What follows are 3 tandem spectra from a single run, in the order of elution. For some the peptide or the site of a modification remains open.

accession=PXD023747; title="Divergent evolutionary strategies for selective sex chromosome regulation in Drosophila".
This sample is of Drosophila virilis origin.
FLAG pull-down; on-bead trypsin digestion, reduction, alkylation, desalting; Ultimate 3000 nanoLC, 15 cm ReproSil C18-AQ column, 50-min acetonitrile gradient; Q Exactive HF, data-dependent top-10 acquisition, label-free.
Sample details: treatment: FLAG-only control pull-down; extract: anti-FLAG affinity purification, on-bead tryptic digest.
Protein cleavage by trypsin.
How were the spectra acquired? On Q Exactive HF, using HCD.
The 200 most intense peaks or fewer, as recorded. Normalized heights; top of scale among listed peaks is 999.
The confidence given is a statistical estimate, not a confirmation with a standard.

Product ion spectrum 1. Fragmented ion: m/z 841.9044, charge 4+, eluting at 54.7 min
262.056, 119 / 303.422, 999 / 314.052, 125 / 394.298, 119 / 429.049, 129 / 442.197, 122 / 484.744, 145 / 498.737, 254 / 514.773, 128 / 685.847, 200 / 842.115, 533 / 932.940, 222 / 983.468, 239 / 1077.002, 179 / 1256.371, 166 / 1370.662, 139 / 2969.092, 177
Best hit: TTNKHGDEIITSTTSNYETQTFSSKTEWR isolated at M+2 (0.60)
Peak annotations:
b9++	498.74
y11++	685.85
y18++	1077.00
y11+	1370.66
b8++	442.20

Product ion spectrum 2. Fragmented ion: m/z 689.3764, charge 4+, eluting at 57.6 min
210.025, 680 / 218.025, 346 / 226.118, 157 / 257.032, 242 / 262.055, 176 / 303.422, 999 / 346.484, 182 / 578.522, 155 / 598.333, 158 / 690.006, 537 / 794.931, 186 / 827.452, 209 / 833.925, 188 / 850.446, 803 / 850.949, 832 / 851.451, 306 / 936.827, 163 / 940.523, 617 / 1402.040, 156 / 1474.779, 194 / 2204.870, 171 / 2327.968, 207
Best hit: KNQQVTQLLPQGETDAATAEQLKLK isolated at M+2 (0.60)
Peak annotations:
y16++ iso1	850.95
y16++	850.45
b8+	940.52
y16++ iso2	851.45
y14+	1474.78
b5+	598.33
b2-NH3+	226.12

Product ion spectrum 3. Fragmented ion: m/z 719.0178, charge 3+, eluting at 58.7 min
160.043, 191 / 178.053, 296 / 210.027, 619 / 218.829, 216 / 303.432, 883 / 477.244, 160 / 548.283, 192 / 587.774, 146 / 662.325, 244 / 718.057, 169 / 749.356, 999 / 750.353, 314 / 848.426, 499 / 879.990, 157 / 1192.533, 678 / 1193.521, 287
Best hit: DYRPMELETGLVSNASGSAR isolated at M+2 (0.90)
Formula: C89H145N27O33S
Calculated monoisotopic mass: 2152.0219 Da
Share of listed intensity explained: 51%
Order taken from the database: D1-G10, S16-R20
Peak annotations:
y8+	749.36
b10+	1192.53
y9+	848.43
y8+ iso1	750.35
y7+	662.33
y6+	548.28
y5+	477.24